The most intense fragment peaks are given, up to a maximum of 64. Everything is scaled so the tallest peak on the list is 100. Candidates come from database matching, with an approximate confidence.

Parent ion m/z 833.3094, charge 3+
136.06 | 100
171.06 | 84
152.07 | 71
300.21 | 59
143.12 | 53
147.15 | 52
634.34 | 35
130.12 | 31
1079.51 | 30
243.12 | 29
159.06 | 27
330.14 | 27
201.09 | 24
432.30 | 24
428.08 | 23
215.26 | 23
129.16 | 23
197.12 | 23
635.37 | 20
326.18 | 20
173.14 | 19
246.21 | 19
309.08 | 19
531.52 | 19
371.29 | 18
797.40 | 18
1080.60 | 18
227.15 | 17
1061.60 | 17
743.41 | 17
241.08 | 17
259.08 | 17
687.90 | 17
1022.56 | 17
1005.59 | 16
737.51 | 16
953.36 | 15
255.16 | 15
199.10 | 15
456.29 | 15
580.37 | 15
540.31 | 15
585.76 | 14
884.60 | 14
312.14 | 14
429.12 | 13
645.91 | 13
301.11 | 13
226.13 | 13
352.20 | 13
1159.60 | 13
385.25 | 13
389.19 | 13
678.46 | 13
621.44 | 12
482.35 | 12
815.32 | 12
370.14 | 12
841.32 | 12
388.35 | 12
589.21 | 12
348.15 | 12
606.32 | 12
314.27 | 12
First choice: no reliable match
Observed mass: 2496.906 Da

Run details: Derived from Mus musculus. Recorded on Orbitrap Fusion Lumos. Fragment masses are of low resolution, good to about 0.5 m/z.